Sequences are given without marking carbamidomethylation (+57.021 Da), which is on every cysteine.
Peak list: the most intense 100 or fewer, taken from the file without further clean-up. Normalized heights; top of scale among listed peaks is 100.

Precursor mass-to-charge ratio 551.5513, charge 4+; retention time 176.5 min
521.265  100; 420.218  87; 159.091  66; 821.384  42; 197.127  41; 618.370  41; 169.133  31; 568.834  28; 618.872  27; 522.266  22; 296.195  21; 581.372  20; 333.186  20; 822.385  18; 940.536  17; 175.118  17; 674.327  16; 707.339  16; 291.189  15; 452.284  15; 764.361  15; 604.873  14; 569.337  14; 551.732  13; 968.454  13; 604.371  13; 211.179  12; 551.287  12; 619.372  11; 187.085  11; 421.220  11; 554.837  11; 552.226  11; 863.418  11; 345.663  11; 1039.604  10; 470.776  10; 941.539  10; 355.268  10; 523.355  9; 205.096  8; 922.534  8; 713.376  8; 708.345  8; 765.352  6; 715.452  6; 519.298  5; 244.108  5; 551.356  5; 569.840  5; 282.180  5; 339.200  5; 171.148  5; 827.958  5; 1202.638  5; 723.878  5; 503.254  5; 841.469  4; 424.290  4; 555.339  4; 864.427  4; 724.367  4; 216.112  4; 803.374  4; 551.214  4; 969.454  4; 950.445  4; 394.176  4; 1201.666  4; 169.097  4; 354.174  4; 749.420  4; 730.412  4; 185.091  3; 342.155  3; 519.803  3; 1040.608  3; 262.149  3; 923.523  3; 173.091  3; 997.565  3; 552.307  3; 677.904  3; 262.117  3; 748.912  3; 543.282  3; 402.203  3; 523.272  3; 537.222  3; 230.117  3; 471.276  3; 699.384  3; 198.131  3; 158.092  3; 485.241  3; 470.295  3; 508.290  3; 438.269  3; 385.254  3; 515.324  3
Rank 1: KLIDQDKVPVVFGGWTSASR [almost certain, 99%]
Monoisotopic mass: 2202.1797 Da; Explained intensity: 73%; Cleavages seen: 16 of 19; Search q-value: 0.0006; Neutral mass: 2202.176 Da; Order not shown by the fragments: K1-I3, Q5-D6
Fragment assignments: 158.09: y1-NH3 | 159.09: W immonium | 169.13: b3-H2O^2 | 175.12: y1 | 197.13: int. VP | 198.13: int. VP 13C | 205.10: int. FG | 216.11: int. GW-CO | 244.11: int. GW | 262.12: int. FGG | 262.15: y2 | 296.20: int. VPV | 333.19: y3 | 345.66: y6-NH3^2 | 354.17: y6^2 | 355.27: b3 | 402.20: y4-H2O | 420.22: y4 | 421.22: y4 13C | 424.29: int. KVPV | 452.28: b4-H2O | 470.30: b4 | 470.78: b8^2 | 471.28: b8^2 13C | 503.25: y5-H2O | 519.30: b9^2 | 519.80: b9^2 13C | 521.27: y5 | 522.27: y5 13C | 523.27: y5 13C2 | 568.83: b10^2 | 569.34: b10^2 13C | 569.84: b10^2 13C2 | 618.37: b11^2 | 618.87: b11^2 13C | 619.37: b11^2 13C2 | 707.34: y6 | 708.35: y6 13C | 713.38: b6 | 748.91: b14^2 | 749.42: b14^2 13C | 764.36: y7 | 803.37: y8-H2O | 821.38: y8 | 822.39: y8 13C | 841.47: b7 | 922.53: b8-H2O | 923.52: b8-NH3 | 940.54: b8 | 941.54: b8 13C | 950.45: y9-H2O | 968.45: y9 | 969.45: y9 13C

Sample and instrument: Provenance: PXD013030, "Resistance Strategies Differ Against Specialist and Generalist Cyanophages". The sample: organism: Synechococcus; treatment: cyanophage infection. Protease for the digest: trypsin. The measurements used Q Exactive as the mass spectrometer and HCD for fragmentation.